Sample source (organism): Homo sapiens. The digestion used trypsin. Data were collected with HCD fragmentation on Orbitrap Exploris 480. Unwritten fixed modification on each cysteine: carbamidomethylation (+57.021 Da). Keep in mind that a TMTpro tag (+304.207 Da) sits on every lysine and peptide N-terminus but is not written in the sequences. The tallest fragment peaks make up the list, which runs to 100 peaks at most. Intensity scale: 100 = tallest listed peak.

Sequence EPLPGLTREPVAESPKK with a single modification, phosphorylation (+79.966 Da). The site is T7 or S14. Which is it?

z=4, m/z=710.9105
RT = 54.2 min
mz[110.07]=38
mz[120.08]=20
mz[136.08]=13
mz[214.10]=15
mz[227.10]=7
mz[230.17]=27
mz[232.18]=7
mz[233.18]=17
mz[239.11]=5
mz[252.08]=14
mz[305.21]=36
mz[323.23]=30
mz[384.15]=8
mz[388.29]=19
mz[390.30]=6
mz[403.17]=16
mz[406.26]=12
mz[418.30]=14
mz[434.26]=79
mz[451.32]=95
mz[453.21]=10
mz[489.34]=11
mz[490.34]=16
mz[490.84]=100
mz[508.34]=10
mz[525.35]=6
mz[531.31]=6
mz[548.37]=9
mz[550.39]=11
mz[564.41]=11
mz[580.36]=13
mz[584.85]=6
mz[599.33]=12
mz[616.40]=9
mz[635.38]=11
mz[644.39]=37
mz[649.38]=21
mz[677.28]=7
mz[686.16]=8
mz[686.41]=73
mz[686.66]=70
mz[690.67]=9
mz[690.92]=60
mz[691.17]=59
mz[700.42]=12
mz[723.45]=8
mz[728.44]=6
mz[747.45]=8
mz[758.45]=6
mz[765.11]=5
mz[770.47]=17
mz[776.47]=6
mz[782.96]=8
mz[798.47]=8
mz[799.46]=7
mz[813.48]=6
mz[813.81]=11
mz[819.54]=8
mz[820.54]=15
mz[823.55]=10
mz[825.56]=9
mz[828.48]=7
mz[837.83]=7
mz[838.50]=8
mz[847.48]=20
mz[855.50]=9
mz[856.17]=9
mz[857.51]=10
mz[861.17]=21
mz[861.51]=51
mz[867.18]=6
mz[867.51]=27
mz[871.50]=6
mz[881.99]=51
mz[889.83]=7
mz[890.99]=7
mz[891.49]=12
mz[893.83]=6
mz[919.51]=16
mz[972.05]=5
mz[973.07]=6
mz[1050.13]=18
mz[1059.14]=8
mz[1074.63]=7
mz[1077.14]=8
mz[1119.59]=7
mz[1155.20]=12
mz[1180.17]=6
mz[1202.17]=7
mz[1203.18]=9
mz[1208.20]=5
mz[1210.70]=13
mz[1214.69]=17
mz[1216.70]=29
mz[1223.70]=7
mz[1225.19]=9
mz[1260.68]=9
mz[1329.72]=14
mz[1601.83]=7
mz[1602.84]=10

Answer: S14 (EPLPGLTREPVAES[Phospho]PKK). There is a fit between b9++ at 649.38, b12++ at 782.96 and b13++ at 847.48 and S14, and none between b9++ at 649.38, b12++ at 782.96 and b13++ at 847.48 and T7.

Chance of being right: 99%
Ions assigned:
490.84 y3++
451.32 y1
434.26 b1
686.41 p-H3PO4++++
686.66 p-H3PO4++++ iso1
881.99 b14-H3PO4++
644.39 b3
305.21 intact tag
649.38 b9++
847.48 b13++
1050.13 y14-H3PO4++
770.47 a5
406.26 a1
1155.20 y16-H3PO4++
616.40 a3
723.45 y8-H3PO4++
798.47 b5
782.96 b12++
584.85 b8++
525.35 y4-H3PO4++
531.31 b2